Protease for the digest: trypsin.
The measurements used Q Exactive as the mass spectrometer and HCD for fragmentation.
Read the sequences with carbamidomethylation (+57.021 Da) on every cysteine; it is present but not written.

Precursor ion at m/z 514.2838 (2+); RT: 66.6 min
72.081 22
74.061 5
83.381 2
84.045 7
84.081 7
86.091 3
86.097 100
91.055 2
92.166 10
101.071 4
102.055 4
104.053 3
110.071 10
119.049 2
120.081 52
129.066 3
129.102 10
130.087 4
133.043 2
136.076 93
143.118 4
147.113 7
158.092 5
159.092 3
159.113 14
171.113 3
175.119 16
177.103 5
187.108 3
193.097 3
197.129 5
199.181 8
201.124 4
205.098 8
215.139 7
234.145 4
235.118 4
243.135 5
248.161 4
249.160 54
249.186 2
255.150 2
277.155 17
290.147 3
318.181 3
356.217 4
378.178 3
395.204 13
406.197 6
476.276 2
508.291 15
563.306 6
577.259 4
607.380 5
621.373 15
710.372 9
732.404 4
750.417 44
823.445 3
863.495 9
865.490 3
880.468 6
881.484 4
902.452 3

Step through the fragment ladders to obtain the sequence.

Since the precursor at m/z 514.2838 has charge 2+, its neutral mass is 1026.553 Da.

y ladder (C-terminus first), start = water + proton (19.018):
y1 147.113: +128.095 = K
y2 248.161: +101.048 = T
y4 476.276: +228.115 = possibly D + L/I, or E + V
y5 563.306: +87.030 = S
y6 710.372: +147.066 = F
y7 823.445: +113.073 = L/I
y8 880.468: +57.023 = G
From the last y ion up to MH+: 147.09 = F

Start at 1.007 (a proton) and follow the b series from the N-terminus:
b2 205.098: +204.091 = possibly F + G
b3 318.181: +113.083 = L/I

From these steps alone: FGLFS<228.115>TK. L stands for leucine or isoleucine, which have the same mass.

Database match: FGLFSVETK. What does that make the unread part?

VE accounts for the 228.115 gap (calc. 228.111).
Whole peptide: calculated 1026.539 Da, measured 1026.553.

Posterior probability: 99%
What each peak is:
* 147.113 = y1
* 248.161 = y2
* 476.276 = y4
* 563.306 = y5
* 710.372 = y6
* 823.445 = y7
* 880.468 = y8
* 205.098 = b2
* 318.181 = b3
* 129.102 = y1-H2O
* 130.087 = y1-NH3
* 177.103 = a2
* 72.081 = imm. V
* 74.061 = imm. T
* 84.045 = imm. E-H2O
* 84.081 = imm. K-NH3
* 86.097 = imm. L/I
* 102.055 = imm. E
* 120.081 = imm. F